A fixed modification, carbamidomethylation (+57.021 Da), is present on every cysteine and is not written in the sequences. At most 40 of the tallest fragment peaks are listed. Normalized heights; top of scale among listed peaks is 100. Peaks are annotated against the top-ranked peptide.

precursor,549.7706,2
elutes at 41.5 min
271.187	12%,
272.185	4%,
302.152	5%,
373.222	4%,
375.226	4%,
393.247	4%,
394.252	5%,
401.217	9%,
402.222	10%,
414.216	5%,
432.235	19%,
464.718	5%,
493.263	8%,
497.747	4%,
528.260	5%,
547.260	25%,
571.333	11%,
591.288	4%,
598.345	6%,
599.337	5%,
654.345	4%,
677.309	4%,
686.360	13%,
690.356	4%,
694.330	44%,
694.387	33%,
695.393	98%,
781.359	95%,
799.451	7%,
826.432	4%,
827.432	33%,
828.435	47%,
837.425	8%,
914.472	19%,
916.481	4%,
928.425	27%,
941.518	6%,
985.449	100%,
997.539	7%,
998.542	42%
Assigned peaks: {"y8": 985.449, "y6": 781.359, "y5": 694.330, "y7": 928.425, "y4": 547.260, "y3": 432.235, "y7++": 464.718}
Best match: IGFSFDWAR [99%]
Cleavages seen: 6 of 8
From protein: Leucine--tRNA ligase (leuS, A0AAC9GJC2)
Measured neutral mass: 1097.527 Da
Order not shown by the fragments: W7-R9
Likely interfering peptide: AIDLDWIPR (2+, m/z 549.80): y4 571.333, y5 686.360, b7 827.432, y7 914.472

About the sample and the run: Biological source: Flavobacterium sp. F52. Recorded for this sample: material: whole cells; medium: minimal A medium with glucose. enzyme=trypsin. For these measurements the instrument was Orbitrap Fusion.